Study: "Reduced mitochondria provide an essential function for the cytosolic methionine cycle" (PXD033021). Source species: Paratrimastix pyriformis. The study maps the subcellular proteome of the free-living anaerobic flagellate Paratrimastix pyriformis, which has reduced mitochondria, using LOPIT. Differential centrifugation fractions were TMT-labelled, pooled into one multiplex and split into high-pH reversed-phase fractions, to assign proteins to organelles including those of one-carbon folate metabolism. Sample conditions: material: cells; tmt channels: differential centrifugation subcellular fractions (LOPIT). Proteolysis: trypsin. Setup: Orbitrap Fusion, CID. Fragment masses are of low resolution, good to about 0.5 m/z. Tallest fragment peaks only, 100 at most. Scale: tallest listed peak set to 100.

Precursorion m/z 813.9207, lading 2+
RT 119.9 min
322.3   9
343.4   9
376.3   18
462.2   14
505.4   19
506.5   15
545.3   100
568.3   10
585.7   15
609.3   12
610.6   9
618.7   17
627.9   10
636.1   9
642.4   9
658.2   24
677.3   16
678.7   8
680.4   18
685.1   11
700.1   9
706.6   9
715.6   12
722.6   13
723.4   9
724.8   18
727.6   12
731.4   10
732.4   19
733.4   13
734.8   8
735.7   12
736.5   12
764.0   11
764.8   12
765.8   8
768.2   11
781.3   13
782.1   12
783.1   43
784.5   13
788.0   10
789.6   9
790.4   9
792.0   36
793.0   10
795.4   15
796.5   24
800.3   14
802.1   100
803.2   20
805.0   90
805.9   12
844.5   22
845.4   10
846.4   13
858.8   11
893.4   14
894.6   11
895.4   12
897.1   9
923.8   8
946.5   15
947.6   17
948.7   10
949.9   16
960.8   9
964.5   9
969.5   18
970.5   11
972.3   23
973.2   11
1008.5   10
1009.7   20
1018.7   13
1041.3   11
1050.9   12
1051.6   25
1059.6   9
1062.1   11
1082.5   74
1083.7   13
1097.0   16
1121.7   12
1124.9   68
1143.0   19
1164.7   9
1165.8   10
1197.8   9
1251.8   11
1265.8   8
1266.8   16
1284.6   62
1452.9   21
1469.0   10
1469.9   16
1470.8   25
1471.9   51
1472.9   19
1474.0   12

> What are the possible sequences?
(tmt)-ISDLWQSYTER, confident

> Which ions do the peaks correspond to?
y4 (568.3); y6 (783.1); y7 (969.5); y8 (1082.5); y10 (1284.6); b1 (343.4); b3 (545.3); b5 (844.5); b7 (1059.6); b10 (1452.9); prec-H2O++ (805.0); b5 M+1 (845.4); y7 M+1 (970.5)

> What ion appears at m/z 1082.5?
m/z 1082.5: y8, the last 8 residues (LWQSYTER), charge 1+.

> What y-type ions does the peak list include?
y4, y6, y7, y8 and y10.